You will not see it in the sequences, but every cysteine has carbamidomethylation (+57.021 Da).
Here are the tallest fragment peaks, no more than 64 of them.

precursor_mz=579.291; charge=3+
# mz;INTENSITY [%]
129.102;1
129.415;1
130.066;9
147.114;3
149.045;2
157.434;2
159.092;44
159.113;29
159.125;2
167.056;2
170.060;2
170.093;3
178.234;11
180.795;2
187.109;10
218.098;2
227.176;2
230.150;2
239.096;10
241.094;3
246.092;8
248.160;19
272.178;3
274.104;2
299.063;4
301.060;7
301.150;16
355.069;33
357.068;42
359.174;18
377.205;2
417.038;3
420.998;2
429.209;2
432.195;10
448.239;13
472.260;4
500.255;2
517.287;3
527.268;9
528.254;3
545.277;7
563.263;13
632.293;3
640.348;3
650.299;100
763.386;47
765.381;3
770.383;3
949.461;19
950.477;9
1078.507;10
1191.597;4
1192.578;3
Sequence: SVNMLLEWLSDAETK (firm)
Cleavages seen: 13 of 14 | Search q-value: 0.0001 | Measured neutral mass: 1734.851 Da
Interpreted peaks: 129.102 is y(1)-H2O, 147.114 is y(1), 159.092 is immonium W, 159.113 is a(2), 187.109 is b(2), 218.098 is int(NM-CO), 227.176 is int(LL), 230.150 is y(2)-H2O, 246.092 is int(NM), 248.160 is y(2), 274.104 is int(SDA), 301.150 is b(3), 359.174 is int(NML), 377.205 is y(3), 432.195 is b(4), 448.239 is y(4), 472.260 is int(NMLL), 527.268 is b(5)-H2O, 528.254 is b(5)-NH3, 545.277 is b(5), 563.263 is y(5), 632.293 is y(6)-H2O, 640.348 is b(6)-H2O, 650.299 is y(6), 763.386 is y(7), 770.383 is b(7)-NH3, 949.461 is y(8), 1078.507 is y(9), 1191.597 is y(10)

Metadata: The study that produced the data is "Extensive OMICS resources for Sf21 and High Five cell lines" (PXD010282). Organisms in this study: Spodoptera frugiperda and Trichoplusia ni. The sample: strain: High Five; material: cells; extract: tryptic peptides, high pH reversed-phase prefractionated; method: MaxQuant Andromeda peak list, HCD FTMS. The peptides result from digestion with trypsin. The software merged each recognised isotope cluster into one peak at charge 1.